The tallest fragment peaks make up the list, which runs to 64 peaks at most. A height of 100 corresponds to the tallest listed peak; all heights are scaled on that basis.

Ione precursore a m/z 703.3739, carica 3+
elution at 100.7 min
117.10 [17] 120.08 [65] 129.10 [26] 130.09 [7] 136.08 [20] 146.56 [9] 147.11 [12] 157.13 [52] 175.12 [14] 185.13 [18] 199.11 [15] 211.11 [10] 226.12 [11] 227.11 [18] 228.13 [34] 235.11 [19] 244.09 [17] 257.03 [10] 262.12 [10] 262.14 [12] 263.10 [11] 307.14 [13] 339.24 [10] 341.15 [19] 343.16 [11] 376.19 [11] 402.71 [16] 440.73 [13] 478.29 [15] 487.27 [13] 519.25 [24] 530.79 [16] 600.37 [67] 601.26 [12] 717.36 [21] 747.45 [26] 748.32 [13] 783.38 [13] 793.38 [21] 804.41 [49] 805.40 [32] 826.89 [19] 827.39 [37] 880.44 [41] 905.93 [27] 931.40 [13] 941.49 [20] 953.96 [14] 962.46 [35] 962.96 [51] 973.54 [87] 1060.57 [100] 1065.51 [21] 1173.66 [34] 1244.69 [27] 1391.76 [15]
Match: VQDFLNFAISPEFPLKDK, probability 99%
Calculated monoisotopic mass: 2107.0990 Da | Precursor error: +0.4 ppm | Cleavages seen: 11 of 17 | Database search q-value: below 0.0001 | Protein: Serine hydroxymethyltransferase (KIW84_015154, A0A9D5H0J0) | Position in protein: 481-498 | Precursor neutral mass: 2107.100 Da
Peak annotations: 147.11 is y1, 262.14 is y2, 600.37 is y5, 747.45 is y6, 973.54 is y8, 487.27 is y8++, 1060.57 is y9, 530.79 is y9++, 1173.66 is y10, 1244.69 is y11, 1391.76 is y12, 228.13 is b2, 343.16 is b3, 717.36 is b6, 129.10 is y1-H2O, 130.09 is y1-NH3, 211.11 is b2-NH3, 157.13 is internal AI-CO, 185.13 is internal AI, 199.11 is internal PE-CO, 227.11 is internal PE, 235.11 is internal DF-CO, 244.09 is internal QD, 263.10 is internal DF, 339.24 is internal PLK, 376.19 is internal DFL, 120.08 is F immonium

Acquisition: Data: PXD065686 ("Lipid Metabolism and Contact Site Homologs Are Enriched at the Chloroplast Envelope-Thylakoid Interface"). In terms of species, the sample is from Lathyrus oleraceus. Conditions of this sample: material: chloroplast membrane fraction; extract: sucrose gradient membrane fraction, in-gel tryptic digest. Proteins were cut into peptides with trypsin. Source instrument: Orbitrap Eclipse.